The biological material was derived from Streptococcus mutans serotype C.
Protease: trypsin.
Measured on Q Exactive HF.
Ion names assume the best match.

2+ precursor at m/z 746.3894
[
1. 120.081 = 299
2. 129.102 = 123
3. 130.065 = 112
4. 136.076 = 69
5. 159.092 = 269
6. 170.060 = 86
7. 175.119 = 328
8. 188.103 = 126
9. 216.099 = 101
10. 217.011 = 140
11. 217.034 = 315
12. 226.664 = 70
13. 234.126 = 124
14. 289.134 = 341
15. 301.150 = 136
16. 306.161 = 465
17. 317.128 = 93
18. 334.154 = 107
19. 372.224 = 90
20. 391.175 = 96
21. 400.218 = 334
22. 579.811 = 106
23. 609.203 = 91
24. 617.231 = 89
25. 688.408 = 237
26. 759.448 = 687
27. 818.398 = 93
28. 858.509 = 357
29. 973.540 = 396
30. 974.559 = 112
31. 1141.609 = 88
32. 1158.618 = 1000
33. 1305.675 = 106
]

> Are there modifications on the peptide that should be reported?
No, there is none to report.

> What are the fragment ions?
{"120.081": "imm(F)", "159.092": "imm(W)", "175.119": "y1", "306.161": "a2", "334.154": "b2", "391.175": "b3", "579.811": "y11²⁺", "617.231": "b5-NH3", "688.408": "y6", "759.448": "y7", "858.509": "y8", "973.540": "y9", "1141.609": "y11-NH3", "1158.618": "y11", "1305.675": "y12"}

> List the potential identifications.
WFGQDVASNAIKR [0.99]

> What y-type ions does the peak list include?
y1, y6, y7, y8, y9, y11 and y12.